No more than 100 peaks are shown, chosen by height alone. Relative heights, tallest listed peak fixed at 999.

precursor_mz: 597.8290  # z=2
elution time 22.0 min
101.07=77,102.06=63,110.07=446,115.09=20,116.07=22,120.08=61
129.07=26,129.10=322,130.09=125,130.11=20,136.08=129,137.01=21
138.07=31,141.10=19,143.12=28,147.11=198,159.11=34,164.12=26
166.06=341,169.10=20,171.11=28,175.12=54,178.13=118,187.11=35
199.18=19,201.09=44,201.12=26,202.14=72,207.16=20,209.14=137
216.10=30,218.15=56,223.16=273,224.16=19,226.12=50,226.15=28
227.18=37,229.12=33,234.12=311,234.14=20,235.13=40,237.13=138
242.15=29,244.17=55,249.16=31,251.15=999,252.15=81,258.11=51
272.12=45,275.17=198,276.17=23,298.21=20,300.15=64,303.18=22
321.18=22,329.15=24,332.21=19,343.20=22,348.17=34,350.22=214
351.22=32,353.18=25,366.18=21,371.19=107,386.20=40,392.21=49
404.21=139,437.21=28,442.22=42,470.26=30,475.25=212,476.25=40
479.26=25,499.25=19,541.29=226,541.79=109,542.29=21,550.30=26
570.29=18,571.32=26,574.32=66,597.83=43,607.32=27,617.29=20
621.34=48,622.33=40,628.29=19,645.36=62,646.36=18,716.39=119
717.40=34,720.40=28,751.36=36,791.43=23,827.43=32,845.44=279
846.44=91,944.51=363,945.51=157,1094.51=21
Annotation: internal GA-CO 101.07, immonium E 102.06, immonium H 110.07, internal GA 129.07, y(1)-H2O 129.10, y(1)-NH3 130.09, y(1)-H2O isotope 130.11, internal AV-CO 143.12, y(1) 147.11, internal AV 171.11, internal EA 201.09, y(2)-NH3 201.12, internal HV-CO 209.14, y(2) 218.15, a(2) 223.16, a(2) isotope 224.16, internal VE 229.12, internal HV 237.13, internal AAV 242.15, b(2) 251.15, b(2) isotope 252.15, internal AEG 258.11, internal EAA 272.12, y(3) 275.17, y(3) isotope 276.17, internal VEA 300.15, internal AEGA 329.15, b(3)-H2O 332.21, internal HVE-H2O 348.17, b(3) 350.22, b(3) isotope 351.22, internal HVE 366.18, internal VEAA 371.19, y(4)-H2O 386.20, y(4) 404.21, internal HVEA 437.21, y(5) 475.25, y(5) isotope 476.25, b(4) 479.26, y(11)^2 541.29, y(11)^2 isotope 541.79, y(11)^2 2nd isotope 542.29, b(5) 550.30, y(6) 574.32, p^2 597.83, b(6) 621.34, y(7) 645.36, y(7) isotope 646.36, y(8) 716.39, y(8) isotope 717.40, b(7) 720.40, y(9)-H2O 827.43, y(9) 845.44, y(9) isotope 846.44, y(10) 944.51, y(10) isotope 945.51
Proposed sequence: LHVEAAVAEGAK
How sure: 99%
Not ruled out: -
Modifications: none | Precursor error: +2.5 ppm | Explained intensity: 75% | Bond coverage: 11 of 11 | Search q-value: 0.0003 | Protein: Serine/threonine-protein kinase N3 (PKN3, Q6P5Z2) | Observed mass: 1193.643 Da | Stretches of unproven order: none

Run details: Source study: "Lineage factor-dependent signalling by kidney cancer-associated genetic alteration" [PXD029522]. The sample is from Homo sapiens. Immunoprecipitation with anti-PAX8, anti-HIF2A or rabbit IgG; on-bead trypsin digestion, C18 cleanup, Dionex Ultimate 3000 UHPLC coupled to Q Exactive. The digest was prepared with trypsin. Which instrument and fragmentation? Q Exactive and HCD.